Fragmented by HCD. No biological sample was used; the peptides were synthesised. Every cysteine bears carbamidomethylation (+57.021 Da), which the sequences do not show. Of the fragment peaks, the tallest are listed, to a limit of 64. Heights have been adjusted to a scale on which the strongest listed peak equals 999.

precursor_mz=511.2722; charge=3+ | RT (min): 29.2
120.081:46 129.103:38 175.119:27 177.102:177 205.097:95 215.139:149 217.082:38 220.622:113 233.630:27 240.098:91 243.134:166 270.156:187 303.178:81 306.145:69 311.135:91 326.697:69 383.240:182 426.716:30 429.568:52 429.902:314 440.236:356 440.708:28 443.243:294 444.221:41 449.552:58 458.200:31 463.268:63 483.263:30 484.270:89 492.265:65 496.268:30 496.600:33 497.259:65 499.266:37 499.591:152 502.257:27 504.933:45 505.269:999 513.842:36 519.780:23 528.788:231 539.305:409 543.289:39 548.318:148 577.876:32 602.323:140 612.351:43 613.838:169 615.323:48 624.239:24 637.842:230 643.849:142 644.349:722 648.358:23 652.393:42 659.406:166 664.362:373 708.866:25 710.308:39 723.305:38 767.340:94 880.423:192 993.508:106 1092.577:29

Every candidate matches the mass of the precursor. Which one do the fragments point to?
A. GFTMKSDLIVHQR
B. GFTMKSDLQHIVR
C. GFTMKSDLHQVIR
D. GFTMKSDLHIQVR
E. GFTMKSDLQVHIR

A, sequence GFTMKSDLIVHQR.

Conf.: confident
Assigned peaks:
  120.08 imm. F
  175.12 y1
  177.10 a2
  205.10 b2
  220.62 y3^2
  270.16 y4^2
  303.18 y2
  306.15 b3
  326.70 y5^2
  383.24 y6^2
  440.24 y3
  443.24 y11^3
  484.27 y8^2
  492.27 y12^3
  497.26 b9^2
  505.27 prec-H2O^3
  539.31 y4
  548.32 y9^2
  613.84 y10^2
  615.32 b11^2
  652.39 y5
  664.36 y11^2
  767.34 b7
  880.42 b8
  993.51 b9
  1092.58 b10